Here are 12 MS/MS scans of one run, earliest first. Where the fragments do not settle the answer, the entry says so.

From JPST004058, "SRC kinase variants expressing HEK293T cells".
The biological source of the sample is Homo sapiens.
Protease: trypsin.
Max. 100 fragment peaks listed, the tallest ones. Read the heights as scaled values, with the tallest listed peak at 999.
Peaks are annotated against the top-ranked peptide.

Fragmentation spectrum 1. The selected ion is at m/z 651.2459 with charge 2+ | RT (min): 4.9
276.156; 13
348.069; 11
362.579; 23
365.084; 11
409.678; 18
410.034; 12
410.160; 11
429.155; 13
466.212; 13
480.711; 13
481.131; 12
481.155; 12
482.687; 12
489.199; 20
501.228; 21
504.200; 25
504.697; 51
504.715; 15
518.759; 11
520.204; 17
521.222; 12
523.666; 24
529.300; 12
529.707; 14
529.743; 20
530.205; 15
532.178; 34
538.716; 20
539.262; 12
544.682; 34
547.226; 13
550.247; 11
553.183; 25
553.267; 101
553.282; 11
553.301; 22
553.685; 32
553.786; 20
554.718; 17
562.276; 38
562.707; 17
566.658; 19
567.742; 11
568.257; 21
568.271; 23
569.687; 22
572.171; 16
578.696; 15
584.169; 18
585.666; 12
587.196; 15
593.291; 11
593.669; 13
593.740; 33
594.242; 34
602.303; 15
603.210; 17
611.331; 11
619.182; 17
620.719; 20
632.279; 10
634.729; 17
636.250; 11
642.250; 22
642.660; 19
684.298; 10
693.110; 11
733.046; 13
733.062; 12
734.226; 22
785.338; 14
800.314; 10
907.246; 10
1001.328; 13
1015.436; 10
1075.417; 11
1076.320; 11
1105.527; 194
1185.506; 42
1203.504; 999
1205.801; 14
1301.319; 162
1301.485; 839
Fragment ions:
276.156: y_2
518.759: y_8-H3PO4++
521.222: b_4-H3PO4
550.247: y_4-H2O
567.742: y_8++
568.257: y_4
569.687: b_8-NH3++
636.250: b_5-H3PO4
642.250: parent-H2O++
734.226: b_5
1301.485: parent
Best candidate: S[Phospho]RS[Phospho]KDEYEK
Match confidence: 90%
Precursor error: +2.7 ppm
Matched intensity: 27%
Protein match: Serine/arginine-rich splicing factor 6 (SRSF6, Q13247)

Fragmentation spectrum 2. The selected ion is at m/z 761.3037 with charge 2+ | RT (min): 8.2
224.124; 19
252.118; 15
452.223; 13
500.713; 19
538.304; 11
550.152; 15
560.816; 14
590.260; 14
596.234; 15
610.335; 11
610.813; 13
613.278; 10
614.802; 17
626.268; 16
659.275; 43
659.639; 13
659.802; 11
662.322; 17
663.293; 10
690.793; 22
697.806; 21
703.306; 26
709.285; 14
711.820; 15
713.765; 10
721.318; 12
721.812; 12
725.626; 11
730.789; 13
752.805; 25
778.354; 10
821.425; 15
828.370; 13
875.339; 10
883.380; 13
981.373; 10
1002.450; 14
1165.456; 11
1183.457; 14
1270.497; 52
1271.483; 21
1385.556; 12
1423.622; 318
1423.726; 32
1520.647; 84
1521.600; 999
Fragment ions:
452.223: y_4
883.380: y_9-H3PO4
981.373: y_9
1165.456: y_11-H2O
1183.457: y_11
1270.497: y_12
1521.600: parent
Best candidate: HNSTTSSTSS[Phospho]GGYR
Match confidence: 20%
Close rivals: HNSTTSSTS[Phospho]SGGYR, probability 15%; HNSTTS[Phospho]STSSGGYR, probability 15%; HNSTTSS[Phospho]TSSGGYR, probability 15%

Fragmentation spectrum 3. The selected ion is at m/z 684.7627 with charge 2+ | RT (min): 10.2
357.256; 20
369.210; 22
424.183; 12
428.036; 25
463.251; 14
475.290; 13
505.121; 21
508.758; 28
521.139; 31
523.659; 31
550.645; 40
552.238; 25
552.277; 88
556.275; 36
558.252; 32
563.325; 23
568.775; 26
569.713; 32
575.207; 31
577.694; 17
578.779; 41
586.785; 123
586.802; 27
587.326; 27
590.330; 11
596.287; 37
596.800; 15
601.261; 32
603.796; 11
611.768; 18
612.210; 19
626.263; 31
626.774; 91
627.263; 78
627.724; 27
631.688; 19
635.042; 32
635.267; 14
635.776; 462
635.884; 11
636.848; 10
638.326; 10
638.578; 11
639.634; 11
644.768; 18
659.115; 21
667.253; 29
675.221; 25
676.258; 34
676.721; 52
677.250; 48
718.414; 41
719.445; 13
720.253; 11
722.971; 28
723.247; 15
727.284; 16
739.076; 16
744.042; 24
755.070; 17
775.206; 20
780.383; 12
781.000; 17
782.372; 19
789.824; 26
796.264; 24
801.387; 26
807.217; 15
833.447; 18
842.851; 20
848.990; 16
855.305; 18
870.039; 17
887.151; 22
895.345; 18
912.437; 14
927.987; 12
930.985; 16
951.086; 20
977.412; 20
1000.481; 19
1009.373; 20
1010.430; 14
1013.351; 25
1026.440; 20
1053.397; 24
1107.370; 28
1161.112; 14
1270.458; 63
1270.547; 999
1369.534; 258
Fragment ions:
475.290: y_4
508.758: y_9-H3PO4++
552.277: y_10-H3PO4++
601.261: y_10++
635.776: parent-H3PO4++
676.258: parent-NH3++
718.414: y_6
796.264: b_7-H3PO4
807.217: b_6
833.447: y_7
Best candidate: S[Phospho]SNS[Phospho]DRSTNLK
Match confidence: 80%
Close rivals: S[Phospho]S[Phospho]NSDRSTNLK, probability 20%
Protein match: Scaffold attachment factor B1 (SAFB, Q15424)

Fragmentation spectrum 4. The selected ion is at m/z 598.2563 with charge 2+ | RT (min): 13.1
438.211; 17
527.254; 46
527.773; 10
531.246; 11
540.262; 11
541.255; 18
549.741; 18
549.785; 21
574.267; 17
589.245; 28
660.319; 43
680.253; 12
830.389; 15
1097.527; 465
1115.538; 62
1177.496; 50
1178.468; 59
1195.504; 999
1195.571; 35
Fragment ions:
438.211: b_4-H3PO4
589.245: parent-H2O++
660.319: y_6
680.253: b_6
830.389: y_8-H3PO4
1195.504: parent
Best candidate: [Gln->pyro-Glu]-QRTS[Phospho]GSGFHR
Match confidence: 70%
Close rivals: [Gln->pyro-Glu]-QRT[Phospho]SGSGFHR, probability 15%
Protein match: Pre-mRNA-splicing regulator WTAP (WTAP, Q15007)

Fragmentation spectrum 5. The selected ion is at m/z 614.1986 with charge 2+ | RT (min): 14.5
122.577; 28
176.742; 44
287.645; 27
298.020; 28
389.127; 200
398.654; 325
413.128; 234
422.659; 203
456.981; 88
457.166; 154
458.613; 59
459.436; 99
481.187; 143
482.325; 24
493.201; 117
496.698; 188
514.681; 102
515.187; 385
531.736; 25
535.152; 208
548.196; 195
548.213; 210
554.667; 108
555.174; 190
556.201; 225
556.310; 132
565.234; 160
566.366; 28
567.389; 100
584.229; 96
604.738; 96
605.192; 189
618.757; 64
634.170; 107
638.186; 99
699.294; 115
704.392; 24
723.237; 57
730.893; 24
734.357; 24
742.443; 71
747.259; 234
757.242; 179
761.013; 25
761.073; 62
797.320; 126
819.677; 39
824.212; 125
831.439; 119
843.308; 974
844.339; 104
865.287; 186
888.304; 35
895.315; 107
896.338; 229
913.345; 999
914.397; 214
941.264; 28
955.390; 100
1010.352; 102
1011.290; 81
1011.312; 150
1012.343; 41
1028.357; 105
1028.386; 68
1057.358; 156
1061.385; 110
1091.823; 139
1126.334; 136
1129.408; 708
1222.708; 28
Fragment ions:
422.659: y_7++
457.166: y_8-H3PO4++
481.187: int PDMH
514.681: y_9-H3PO4++
554.667: b_9++
605.192: parent-H2O++
747.259: y_6
895.315: b_8-H3PO4
1010.352: b_9-H3PO4
1011.312: y_8
1028.357: y_9-H3PO4
1126.334: y_9
Best candidate: TDS[Phospho]PDMHEDT
Match confidence: 95%
Precursor error: +2.3 ppm
Matched intensity: 16%
Protein match: DET1- and DDB1-associated protein 1 (DDA1, Q9BW61)

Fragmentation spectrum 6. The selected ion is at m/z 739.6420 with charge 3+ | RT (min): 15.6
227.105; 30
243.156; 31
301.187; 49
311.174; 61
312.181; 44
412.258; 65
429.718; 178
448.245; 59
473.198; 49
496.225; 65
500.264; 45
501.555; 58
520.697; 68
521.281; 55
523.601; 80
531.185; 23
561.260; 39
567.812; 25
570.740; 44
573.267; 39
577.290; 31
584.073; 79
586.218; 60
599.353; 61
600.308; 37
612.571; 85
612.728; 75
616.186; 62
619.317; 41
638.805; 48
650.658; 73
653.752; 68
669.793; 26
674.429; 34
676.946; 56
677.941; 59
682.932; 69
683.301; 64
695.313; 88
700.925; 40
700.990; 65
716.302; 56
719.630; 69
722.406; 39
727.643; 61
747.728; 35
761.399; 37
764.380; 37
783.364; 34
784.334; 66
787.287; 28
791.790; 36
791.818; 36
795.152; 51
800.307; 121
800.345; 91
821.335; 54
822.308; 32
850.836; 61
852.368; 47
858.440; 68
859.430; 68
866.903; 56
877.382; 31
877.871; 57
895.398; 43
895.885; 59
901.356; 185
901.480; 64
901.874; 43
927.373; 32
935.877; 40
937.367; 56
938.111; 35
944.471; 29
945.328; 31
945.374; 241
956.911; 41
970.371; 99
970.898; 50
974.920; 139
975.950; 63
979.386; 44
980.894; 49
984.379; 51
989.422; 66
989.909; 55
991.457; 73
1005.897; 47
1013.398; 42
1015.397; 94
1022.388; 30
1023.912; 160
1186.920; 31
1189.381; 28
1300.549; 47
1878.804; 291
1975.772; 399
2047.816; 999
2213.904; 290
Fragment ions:
311.174: b_4-H2O
312.181: y_2
429.718: y_7++
600.308: b_7-H2O
791.790: y_13-NH3++
800.307: y_13++
850.836: y_14++
852.368: y_15-H3PO4++
895.885: y_16-H3PO4++
901.356: y_15++
935.877: y_16-H2O++
974.920: y_18-H3PO4++
979.386: y_17-H2O++
1013.398: b_19-NH3++
1015.397: y_18-NH3++
1023.912: y_18++
1300.549: y_11-H3PO4
1975.772: y_17
Best candidate: AVASSTTSNEDES[Phospho]PGQTYHR
Match confidence: 85%
Precursor error: +1.0 ppm
Matched intensity: 23%
Protein match: Transcriptional activator GLI3 (GLI3, P10071)

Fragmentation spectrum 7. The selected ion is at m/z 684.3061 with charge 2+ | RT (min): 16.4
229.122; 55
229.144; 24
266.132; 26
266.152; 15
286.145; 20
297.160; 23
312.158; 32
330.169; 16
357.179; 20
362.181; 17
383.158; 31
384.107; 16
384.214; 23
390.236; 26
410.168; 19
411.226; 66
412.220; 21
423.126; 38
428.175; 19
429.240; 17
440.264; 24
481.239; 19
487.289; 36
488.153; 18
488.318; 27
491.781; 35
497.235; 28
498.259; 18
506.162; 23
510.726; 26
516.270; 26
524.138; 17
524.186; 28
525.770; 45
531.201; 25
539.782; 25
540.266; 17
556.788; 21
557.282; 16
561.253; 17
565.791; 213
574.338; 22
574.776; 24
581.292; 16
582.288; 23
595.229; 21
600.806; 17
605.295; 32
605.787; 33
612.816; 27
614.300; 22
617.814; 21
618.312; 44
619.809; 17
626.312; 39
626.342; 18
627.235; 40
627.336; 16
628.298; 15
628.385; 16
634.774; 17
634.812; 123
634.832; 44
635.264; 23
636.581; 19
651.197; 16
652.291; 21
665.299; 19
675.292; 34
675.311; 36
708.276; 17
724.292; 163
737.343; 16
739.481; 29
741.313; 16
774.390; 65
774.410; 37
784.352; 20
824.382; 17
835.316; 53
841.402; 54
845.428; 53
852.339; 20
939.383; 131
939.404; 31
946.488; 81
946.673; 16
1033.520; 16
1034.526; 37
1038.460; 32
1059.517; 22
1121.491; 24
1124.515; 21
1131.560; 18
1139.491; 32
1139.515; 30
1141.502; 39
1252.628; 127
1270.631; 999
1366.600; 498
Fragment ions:
229.122: b_2
312.158: b_3-H2O
330.169: b_3
411.226: b_4-H2O
429.240: b_4
498.259: b_5-H2O
510.726: y_9-H2O++
516.270: b_5
561.253: y_10-H2O++
626.312: b_6-H2O
627.235: y_5
634.774: y_11++
675.311: parent-H2O++
724.292: y_6
835.316: y_7-NH3
841.402: y_8-H3PO4
852.339: y_7
939.383: y_8
1038.460: y_9
1121.491: y_10-H2O
1139.491: y_10
Best candidate: VETVSQPSES[Phospho]PK
Match confidence: 85%
Close rivals: VETVSQPS[Phospho]ESPK, probability 15%
Precursor error: -3.0 ppm
Matched intensity: 19%
Protein match: Protein SCAF11 (SCAF11, Q99590)

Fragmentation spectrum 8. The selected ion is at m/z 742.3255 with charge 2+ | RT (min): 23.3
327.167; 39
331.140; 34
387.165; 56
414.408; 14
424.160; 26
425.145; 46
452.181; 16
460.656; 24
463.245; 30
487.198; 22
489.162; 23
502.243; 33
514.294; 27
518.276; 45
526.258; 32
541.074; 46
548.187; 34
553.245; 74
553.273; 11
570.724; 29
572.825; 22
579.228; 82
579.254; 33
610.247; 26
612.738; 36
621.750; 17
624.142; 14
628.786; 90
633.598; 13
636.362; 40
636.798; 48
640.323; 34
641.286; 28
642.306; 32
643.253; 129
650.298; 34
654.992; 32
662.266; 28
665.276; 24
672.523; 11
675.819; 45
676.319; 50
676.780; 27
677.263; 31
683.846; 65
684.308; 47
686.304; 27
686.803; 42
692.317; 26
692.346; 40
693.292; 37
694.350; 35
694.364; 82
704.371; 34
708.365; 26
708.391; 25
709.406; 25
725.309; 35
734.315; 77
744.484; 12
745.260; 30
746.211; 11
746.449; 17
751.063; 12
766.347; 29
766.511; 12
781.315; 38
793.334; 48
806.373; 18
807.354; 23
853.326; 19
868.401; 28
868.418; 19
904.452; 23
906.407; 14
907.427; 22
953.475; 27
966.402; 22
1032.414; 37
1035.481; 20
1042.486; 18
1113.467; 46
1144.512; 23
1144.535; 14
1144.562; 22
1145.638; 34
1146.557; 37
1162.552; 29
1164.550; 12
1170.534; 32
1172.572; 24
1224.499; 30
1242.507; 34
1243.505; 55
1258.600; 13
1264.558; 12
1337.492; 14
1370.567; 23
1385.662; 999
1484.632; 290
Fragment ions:
424.160: y_3-H2O
425.145: y_3-NH3
579.228: y_4
621.750: y_9++
636.798: y_10-H3PO4++
676.780: y_10-H2O++
677.263: y_10-NH3++
692.317: y_5
708.391: y_6-H3PO4
806.373: y_6
868.401: y_7-H3PO4
966.402: y_7
1042.486: b_8
1113.467: y_8
1144.512: y_9-H3PO4
1170.534: b_9
1224.499: y_9-H2O
1242.507: y_9
1370.567: y_10
Best candidate: IQEFC[Carbamidomethyl]NLHQS[Phospho]K
Match confidence: 90%
Precursor error: +2.5 ppm
Matched intensity: 14%
Protein match: Cytosolic Fe-S cluster assembly factor NUBP1 (NUBP1, P53384)

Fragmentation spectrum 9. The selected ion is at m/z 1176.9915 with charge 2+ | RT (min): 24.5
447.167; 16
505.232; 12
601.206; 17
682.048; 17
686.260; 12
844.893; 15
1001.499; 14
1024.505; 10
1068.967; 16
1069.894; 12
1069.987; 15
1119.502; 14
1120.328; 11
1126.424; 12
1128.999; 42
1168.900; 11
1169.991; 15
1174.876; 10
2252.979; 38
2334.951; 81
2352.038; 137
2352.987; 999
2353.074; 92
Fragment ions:
447.167: b_4
505.232: y_4
1126.424: b_10
2352.987: parent
Best candidate: C[Carbamidomethyl]GTQTSS[Phospho]PQVLNSSASYSENR
Match confidence: 35%
Close rivals: C[Carbamidomethyl]GTQTS[Phospho]SPQVLNSSASYSENR, probability 10%

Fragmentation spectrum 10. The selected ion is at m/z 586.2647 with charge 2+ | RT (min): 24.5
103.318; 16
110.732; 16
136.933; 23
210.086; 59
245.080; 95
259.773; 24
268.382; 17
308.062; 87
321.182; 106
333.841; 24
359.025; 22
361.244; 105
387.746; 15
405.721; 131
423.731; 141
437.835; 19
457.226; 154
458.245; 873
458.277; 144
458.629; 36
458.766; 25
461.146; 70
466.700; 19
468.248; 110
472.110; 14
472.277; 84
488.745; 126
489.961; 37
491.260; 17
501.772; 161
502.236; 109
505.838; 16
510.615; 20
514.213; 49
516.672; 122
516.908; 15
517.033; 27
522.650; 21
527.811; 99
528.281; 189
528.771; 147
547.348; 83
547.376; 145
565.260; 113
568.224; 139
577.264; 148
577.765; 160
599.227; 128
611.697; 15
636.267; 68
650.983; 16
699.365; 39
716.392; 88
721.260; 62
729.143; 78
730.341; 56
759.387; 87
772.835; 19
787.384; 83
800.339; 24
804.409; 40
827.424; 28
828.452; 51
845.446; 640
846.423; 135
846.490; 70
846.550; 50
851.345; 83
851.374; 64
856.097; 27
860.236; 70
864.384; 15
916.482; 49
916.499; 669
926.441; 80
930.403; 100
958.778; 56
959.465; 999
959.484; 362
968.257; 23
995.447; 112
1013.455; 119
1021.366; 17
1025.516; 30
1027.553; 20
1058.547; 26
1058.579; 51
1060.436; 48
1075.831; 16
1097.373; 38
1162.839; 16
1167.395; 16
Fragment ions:
308.062: b_3-H2O
321.182: y_3
423.731: y_8++
458.245: y_9-H3PO4++
547.348: y_5
577.264: parent-H2O++
577.765: parent-H2O++ M+1
828.452: y_8-H2O
851.345: b_8
995.447: y_9-H2O
1013.455: y_9
Best candidate: ASS[Phospho]PSDIISSK
Match confidence: 85%
Precursor error: -1.8 ppm
Matched intensity: 21%
Protein match: Zinc finger protein 608 (ZNF608, Q9ULD9)

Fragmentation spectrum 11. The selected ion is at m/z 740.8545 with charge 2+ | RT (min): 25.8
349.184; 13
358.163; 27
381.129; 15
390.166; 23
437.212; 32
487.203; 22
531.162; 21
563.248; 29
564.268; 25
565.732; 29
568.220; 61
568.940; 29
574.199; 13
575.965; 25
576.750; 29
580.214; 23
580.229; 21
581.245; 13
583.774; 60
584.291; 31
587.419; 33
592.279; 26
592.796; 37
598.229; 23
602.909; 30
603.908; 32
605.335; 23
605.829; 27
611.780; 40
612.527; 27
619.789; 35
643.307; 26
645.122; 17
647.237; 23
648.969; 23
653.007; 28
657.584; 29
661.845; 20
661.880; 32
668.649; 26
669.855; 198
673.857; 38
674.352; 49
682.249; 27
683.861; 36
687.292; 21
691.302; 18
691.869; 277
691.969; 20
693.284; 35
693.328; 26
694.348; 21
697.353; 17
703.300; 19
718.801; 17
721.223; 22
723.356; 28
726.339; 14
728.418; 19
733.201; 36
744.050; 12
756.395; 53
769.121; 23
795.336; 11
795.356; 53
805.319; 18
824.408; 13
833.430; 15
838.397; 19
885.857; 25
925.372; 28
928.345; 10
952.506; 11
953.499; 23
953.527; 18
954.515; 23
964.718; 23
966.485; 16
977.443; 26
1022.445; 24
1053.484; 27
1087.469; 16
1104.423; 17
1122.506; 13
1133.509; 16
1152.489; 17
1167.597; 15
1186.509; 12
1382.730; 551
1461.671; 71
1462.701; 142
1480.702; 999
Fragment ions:
619.789: y_10++
643.307: b_5
691.869: parent-H3PO4++
756.395: b_6
838.397: y_7
952.506: b_8
1167.597: b_10
1480.702: parent
Best candidate: EIREDLPVNTS[Phospho]K
Match confidence: 85%
Precursor error: -1.7 ppm
Matched intensity: 33%
Protein match: Protein LYRIC (MTDH, Q86UE4)

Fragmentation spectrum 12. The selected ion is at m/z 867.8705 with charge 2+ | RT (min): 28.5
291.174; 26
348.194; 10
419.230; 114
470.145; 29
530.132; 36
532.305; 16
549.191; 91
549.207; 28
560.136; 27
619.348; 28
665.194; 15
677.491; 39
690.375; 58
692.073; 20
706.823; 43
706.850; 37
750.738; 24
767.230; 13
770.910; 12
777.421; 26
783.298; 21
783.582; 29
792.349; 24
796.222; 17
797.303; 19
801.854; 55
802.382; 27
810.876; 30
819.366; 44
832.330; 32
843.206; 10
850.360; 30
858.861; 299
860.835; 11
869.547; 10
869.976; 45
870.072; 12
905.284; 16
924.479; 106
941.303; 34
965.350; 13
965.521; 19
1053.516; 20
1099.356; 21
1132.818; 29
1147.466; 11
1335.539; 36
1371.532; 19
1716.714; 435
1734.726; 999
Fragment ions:
348.194: y_4
419.230: y_5
532.305: y_6
619.348: y_7
665.194: b_6-NH3
690.375: y_8
777.421: y_9
858.861: parent-H2O++
924.479: y_10
941.303: b_8-NH3
1053.516: y_11
1099.356: b_10-NH3
1335.539: y_13
1734.726: parent
Best candidate: QPSSDS[Phospho]EFSASLAGSGK
Match confidence: 70%
Close rivals: QPSS[Phospho]DSEFSASLAGSGK, probability 15%; QPS[Phospho]SDSEFSASLAGSGK, probability 10%
Protein match: Serine/threonine-protein kinase WNK3 (WNK3, Q9BYP7)